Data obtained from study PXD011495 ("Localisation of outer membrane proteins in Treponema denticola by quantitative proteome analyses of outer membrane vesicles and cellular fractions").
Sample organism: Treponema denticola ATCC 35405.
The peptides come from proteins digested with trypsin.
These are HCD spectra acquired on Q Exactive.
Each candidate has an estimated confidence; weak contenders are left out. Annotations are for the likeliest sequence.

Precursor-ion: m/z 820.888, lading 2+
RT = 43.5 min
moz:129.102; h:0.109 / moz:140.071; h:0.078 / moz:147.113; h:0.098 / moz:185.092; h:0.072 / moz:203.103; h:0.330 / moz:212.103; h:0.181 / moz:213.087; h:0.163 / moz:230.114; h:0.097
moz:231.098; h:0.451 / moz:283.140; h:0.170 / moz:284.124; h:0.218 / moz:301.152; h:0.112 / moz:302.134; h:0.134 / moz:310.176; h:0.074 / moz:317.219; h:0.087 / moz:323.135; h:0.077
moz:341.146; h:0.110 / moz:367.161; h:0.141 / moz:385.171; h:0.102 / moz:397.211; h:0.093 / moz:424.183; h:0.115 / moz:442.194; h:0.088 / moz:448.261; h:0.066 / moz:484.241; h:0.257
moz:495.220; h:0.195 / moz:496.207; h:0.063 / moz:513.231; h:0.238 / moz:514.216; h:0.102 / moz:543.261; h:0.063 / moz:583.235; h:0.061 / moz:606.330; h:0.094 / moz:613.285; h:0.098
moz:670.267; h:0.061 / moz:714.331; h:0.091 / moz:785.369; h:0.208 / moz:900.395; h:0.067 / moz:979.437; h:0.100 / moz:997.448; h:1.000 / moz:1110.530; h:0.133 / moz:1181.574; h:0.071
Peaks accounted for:
147.113,y1
310.176,y2
397.211,y3
484.241,y4
613.285,y5
714.331,y6
785.369,y7
900.395,y8
997.448,y9
1110.530,y10
1181.574,y11
231.098,b2
302.134,b3
129.102,y1-18
979.437,y9-18
213.087,b2-18
284.124,b3-18
341.146,b4-18
442.194,b5-18
513.231,b6-18
203.103,a2
212.103,int. AGT-18
230.114,int. AGT
301.152,int. AGTA
385.171,int. PDAT
514.216,int. PDATE
Possible sequences:
1. TEAGTAIPDATESSYK, 99%
Calculated monoisotopic mass: 1639.7577 Da
Share of listed intensity explained: 78%
Bond coverage: 13 of 15
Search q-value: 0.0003
Protein: Conserved domain protein (TDE_2566, Q73JZ9)
Location: 465-480
Taxon: Treponema denticola
Residues the ladder does not order: T1-E2, G4-T5